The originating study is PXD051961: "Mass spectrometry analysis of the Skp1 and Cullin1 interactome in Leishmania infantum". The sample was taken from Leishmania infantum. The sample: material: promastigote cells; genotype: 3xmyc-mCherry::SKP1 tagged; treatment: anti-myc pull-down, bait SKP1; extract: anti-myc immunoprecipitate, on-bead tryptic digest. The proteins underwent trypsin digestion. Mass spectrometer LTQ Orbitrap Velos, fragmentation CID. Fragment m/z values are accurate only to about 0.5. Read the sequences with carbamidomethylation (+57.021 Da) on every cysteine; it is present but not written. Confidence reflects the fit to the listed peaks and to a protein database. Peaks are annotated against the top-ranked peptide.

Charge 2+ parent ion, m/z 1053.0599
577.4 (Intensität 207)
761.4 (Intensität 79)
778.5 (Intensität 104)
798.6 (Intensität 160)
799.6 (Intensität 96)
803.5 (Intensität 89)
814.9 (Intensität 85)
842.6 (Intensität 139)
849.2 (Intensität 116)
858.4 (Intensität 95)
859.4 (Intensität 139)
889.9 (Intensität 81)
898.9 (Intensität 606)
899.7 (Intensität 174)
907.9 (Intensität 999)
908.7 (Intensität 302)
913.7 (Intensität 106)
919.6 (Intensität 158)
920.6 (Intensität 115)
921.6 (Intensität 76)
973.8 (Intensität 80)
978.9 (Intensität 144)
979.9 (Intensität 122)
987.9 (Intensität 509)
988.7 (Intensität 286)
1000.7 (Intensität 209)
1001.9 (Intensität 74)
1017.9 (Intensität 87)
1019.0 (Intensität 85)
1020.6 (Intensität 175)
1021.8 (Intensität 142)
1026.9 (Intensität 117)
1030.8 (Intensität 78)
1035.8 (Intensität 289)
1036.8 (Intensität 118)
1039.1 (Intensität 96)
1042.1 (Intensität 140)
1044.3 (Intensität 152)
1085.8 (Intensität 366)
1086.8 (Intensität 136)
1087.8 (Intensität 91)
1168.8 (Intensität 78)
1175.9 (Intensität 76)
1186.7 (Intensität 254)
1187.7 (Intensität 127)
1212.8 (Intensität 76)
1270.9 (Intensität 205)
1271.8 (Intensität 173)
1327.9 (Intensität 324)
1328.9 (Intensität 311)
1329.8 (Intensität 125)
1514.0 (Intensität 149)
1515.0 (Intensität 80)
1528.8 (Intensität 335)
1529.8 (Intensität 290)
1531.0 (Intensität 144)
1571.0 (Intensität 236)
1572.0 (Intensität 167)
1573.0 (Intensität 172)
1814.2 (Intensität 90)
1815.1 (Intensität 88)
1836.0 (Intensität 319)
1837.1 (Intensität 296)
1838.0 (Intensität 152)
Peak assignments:
| m/z | ion |
|---|---|
| 577.4 | b5 |
| 842.6 | b8 |
| 907.9 | b19++ |
| 913.7 | b9 |
| 919.6 | y9 |
| 920.6 | y9 M+1 |
| 987.9 | b20++ or y20-H2O++ |
| 1020.6 | y10 |
| 1021.8 | y10 M+1 |
| 1044.3 | p-H2O++ |
| 1085.8 | b11 |
| 1086.8 | b11 M+1 |
| 1168.8 | b12-H2O |
| 1186.7 | b12 |
| 1187.7 | b12 M+1 |
| 1528.8 | y16 |
| 1529.8 | y16 M+1 |
| 1571.0 | b16 |
| 1572.0 | b16 M+1 |
| 1814.2 | b19 |
| 1815.1 | b19 M+1 |
| 1836.0 | y19 |
| 1837.1 | y19 M+1 |
Best hit: LRPPLPPAAGDTPSSLGSVCL (99%)
Elemental formula: C92H153N25O29S
Precursor error: +3.1 ppm
Explained intensity: 47%
Backbone bonds with an ion: 8 of 20
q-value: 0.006
Protein: Hypothetical_protein_-_conserved (LINF_300034000, A0A6L0XLL0)
Residues: 89-109
Protein's organism: Leishmania infantum
Cleavage: one end was not made by the enzyme
Stretches of unproven order: L1-R2, P3-L5, P6-A8, G10-D11, P13-L16, G17-V19, C20-L21